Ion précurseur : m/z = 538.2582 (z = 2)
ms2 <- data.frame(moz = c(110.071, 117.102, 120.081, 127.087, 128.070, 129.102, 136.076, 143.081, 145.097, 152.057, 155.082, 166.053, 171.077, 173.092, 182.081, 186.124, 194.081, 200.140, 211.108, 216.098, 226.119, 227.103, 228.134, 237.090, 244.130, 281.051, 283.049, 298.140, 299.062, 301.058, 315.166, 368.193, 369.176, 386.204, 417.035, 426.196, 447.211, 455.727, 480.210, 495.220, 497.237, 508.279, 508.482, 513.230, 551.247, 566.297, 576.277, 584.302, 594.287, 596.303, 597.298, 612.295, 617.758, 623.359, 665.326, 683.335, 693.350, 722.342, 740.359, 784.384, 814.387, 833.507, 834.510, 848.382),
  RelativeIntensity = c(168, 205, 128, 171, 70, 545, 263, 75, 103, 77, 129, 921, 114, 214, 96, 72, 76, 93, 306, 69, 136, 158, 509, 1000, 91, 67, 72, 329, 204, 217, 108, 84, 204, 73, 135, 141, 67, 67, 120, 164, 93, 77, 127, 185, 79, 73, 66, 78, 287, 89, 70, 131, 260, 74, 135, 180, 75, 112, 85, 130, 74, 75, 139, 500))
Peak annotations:
166.053: y1
173.092: y2-CH4SO
200.140: a2
211.108: b2-NH3
216.098: internal-AGS
226.119: internal-GSV-H2O
228.134: b2
237.090: y2
244.130: internal-GSV
298.140: internal-PEA
315.166: internal-AGSV
369.176: internal-PEAA
426.196: internal-QPEA
480.210: y5
513.230: internal-PEAAGS
551.247: y6
596.303: b6
722.342: b8-H2O
740.359: b8
784.384: y9-CH4SO
848.382: y9
Match: VQPEAAGSVAM(ox) (almost certain)
Elemental formula: C44H74N12O17S; Monoisotopic mass: 1074.5016 Da; Bonds covered: 6 of 10; Organism: Homo sapiens; Order not shown by the fragments: V1-Q2, P3-A5, G7-S8

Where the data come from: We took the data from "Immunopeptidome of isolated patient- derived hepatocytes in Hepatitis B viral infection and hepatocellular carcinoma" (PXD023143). Organism of origin: Homo sapiens. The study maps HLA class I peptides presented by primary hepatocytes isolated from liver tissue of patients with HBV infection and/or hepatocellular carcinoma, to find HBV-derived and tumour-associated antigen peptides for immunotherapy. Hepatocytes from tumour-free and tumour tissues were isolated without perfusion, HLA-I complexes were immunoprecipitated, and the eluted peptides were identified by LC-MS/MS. Experimental condition: extract: HLA-I bound peptides (immunoprecipitation). The analysis was done without digesting the sample with a protease. Instrument = Orbitrap Fusion Lumos; fragmentation = HCD.